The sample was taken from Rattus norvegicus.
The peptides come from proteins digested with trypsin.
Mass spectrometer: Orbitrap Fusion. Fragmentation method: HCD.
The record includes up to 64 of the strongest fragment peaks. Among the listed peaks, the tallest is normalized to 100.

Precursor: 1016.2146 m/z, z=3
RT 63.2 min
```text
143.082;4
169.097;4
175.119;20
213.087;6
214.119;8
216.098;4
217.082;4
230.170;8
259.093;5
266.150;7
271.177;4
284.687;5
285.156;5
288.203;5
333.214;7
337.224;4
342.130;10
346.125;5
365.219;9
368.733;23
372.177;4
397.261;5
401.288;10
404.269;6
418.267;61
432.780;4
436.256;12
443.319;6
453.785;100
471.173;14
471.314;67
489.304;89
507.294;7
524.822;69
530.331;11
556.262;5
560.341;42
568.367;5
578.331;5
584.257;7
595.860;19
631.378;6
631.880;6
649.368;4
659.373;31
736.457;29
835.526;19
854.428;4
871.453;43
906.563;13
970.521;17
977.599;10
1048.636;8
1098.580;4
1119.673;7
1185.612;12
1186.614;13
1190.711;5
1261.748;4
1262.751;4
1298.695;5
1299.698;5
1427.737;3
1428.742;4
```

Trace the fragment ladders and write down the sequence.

With m/z 1016.2146 and charge 3+, the precursor has a neutral mass of 3045.622 Da.

y series (read from the C-terminus; start 19.018, water plus a proton):
y1 175.119: +156.101 = R
y2 288.203: +113.084 = L/I
y3 401.288: +113.085 = L/I
y4 530.331: +129.043 = E
y5 659.373: +129.042 = E
y7 871.453: +212.080 = a gap consistent with D + P
y8 970.521: +99.068 = V
y9 1098.580: +128.059 = Q
y10 1185.612: +87.032 = S
y11 1298.695: +113.083 = L/I
y12 1427.737: +129.042 = E
What is left from the last y ion to MH+: 1618.89 = an unread stretch

b-ion series, N-terminus onward, starting at 1.007 (a proton):
b? 471.314: +470.307 = an unread stretch
b? 568.367: +97.053 = P
b? 736.457: +168.090 = a gap consistent with A + P
b? 835.526: +99.069 = V
b? 906.563: +71.037 = A
b? 977.599: +71.036 = A
b? 1048.636: +71.037 = A
b? 1119.673: +71.037 = A
b? 1190.711: +71.038 = A
b? 1261.748: +71.037 = A

Given the precursor mass, the b ion at 1261.748 and the y ion at 1427.737 break bonds that are 358.15 apart: an unread stretch

Partial sequence: [470.307 Da]P[168.090 Da]VAAAAAA[358.15 Da]ELSQV[212.080 Da]EELLR. L is written for L/I.

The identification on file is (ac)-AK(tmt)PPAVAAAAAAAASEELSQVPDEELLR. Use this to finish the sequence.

470.307 Da is (ac)-AK(tmt), whose residues add up to 470.306.
168.090 Da is PA, whose residues add up to 168.090.
358.15 Da is AASE, whose residues add up to 358.149.
212.080 Da is PD, whose residues add up to 212.080.
The whole peptide comes to 3045.619 Da, against 3045.622 measured.

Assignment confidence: 99%
Ion assignments:
y1	175.119
y2	288.203
y3	401.288
y4	530.331
y5	659.373
y7	871.453
y8	970.521
y9	1098.580
y10	1185.612
y11	1298.695
y12	1427.737
b2	471.314
b3	568.367
b3^2	284.687
b4^2	333.214
b5	736.457
b5^2	368.733
b6	835.526
b6^2	418.267
b7	906.563
b7^2	453.785
b8	977.599
b8^2	489.304
b9	1048.636
b9^2	524.822
b10	1119.673
b10^2	560.341
b11	1190.711
b11^2	595.860
b12	1261.748
b12^2	631.378
y2-NH3	271.177
y7-NH3	854.428
a2	443.319
internal-AA	143.082
internal-PA	169.097
internal-PD	213.087
internal-AAA	214.119
internal-SQ	216.098
internal-SE	217.082
internal-EE	259.093
internal-PPA	266.150
internal-AAAA	285.156
internal-PDE	342.130
internal-SEE	346.125
internal-PPAV	365.219
internal-EEL	372.177
internal-PPAVA	436.256
internal-PDEE	471.173
internal-PPAVAA	507.294
internal-PDEEL	584.257
tag ion	230.170
b12^2 isotope	631.880
y10 isotope	1186.614
b12 isotope	1262.751
y11 isotope	1299.698
y12 isotope	1428.742